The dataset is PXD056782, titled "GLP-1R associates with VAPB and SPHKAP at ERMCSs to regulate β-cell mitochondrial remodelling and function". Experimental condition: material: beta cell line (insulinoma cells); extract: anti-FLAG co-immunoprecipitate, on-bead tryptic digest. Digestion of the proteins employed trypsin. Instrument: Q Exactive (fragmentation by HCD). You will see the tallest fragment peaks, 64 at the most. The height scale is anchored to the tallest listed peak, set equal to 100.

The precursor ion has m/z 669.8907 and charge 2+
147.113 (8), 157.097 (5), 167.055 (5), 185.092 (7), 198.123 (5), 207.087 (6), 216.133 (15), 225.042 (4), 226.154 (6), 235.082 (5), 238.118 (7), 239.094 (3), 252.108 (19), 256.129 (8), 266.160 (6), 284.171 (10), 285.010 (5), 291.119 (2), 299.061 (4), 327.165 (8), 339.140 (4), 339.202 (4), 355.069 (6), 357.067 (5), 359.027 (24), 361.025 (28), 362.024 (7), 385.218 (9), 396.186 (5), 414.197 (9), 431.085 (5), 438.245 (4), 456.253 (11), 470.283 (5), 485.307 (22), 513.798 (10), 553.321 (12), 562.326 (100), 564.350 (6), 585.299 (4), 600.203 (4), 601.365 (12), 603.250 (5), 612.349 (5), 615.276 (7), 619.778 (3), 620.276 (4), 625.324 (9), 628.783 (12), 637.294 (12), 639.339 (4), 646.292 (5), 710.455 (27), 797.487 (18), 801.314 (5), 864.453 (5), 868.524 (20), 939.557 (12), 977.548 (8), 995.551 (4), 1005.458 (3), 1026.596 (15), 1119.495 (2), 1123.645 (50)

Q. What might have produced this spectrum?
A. SKPSAASPKPGALK
How sure: 99%

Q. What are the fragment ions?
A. 562.33 = y12^2+, 1123.65 = y12, 710.46 = y7, 485.31 = y5, 868.52 = y9, 797.49 = y8, 1026.60 = y11, 216.13 = b2, 553.32 = y12-H2O^2+, 939.56 = y10, 513.80 = y11^2+, 414.20 = PSAAS internal, 327.17 = PSAA internal, 147.11 = y1, 256.13 = PSA internal, 238.12 = PSA-H2O internal, 185.09 = PS internal, 226.15 = KP internal, 564.35 = PKPGAL internal, 470.28 = y10^2+, 157.10 = PS-CO internal, 198.12 = b2-H2O, 339.20 = PGAL internal